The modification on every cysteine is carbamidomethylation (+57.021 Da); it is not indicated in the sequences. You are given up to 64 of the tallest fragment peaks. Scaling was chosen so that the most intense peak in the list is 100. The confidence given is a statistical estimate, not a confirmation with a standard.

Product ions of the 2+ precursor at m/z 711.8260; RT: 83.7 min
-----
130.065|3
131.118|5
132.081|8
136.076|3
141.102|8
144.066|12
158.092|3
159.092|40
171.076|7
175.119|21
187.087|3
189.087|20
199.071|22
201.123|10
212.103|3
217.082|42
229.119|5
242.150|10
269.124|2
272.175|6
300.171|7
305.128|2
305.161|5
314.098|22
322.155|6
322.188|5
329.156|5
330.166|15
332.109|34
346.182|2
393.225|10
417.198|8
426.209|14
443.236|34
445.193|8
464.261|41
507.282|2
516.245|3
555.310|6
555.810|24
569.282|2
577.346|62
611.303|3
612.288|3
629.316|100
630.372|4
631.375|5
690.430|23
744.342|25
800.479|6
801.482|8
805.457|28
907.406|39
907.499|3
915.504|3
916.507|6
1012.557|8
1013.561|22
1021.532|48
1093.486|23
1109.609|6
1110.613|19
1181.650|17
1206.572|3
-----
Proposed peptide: TDLWYDWPNGR
How sure: firm
Mods: none
Molecular formula: C66H87N17O19
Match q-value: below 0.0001
Species: Cajanus cajan
Fragment matches:
175.119 y1
346.182 y3
443.236 y4
629.316 y5
744.342 y6
907.406 y7
1093.486 y8
1206.572 y9
217.082 b2
330.166 b3
516.245 b4
158.092 y1-17
329.156 y3-17
426.209 y4-17
612.288 y5-17
199.071 b2-18
189.087 a2
201.123 internal DL-28
212.103 internal PN
229.119 internal DL
269.124 internal PNG
272.175 internal LW-28
300.171 internal LW
136.076 imm. Y
159.092 imm. W

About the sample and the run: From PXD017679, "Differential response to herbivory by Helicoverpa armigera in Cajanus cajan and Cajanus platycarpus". The sample comes from Cajanus cajan. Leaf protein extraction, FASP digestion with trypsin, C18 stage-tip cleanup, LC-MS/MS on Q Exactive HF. Experimental condition: material: leaf. Protein cleavage by trypsin. The experiment used Q Exactive HF as its mass spectrometer.